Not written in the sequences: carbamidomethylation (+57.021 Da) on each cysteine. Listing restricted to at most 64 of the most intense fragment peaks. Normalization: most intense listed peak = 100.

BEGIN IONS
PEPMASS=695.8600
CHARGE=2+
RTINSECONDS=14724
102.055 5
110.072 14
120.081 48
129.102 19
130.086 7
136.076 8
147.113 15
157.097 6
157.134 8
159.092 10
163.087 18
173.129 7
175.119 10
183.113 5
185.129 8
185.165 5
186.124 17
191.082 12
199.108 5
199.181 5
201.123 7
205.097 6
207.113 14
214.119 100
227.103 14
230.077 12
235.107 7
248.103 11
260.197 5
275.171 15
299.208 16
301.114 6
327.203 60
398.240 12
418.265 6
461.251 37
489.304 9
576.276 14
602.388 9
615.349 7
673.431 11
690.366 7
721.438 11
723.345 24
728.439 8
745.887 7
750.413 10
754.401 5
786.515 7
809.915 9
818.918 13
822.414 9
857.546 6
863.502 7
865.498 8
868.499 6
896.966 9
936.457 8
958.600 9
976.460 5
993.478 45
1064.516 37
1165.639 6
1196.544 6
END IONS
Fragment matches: 147.113 y1, 275.171 y3, 461.251 y4, 576.276 y5, 723.345 y6, 822.414 y7, 936.457 y8, 993.478 y9, 1064.516 y10, 214.119 b2, 327.203 b3, 398.240 b4, 129.102 y1-H2O, 130.086 y1-NH3, 201.123 y2-NH3, 976.460 y9-NH3, 186.124 a2, 299.208 a3, 157.134 int LA-CO, 185.129 int LA, 120.081 imm F, 159.092 imm W
Top candidate: (+43.01)-GLLAGNVFDWGAK
Confidence: 0.99
Molecular formula: C64H95N17O18
Share of listed intensity explained: 60%
Cleavages seen: 10 of 12
Source protein: 4'-phosphopantetheine phosphatase (PANK4, Q9NVE7)
Protein positions: 560-572
Precursor neutral mass: 1389.705 Da
Order not fixed by the main ion series: G1-L2, G11-A12

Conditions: The analysed material came from Homo sapiens. Enzyme: trypsin. Fragmented using HCD.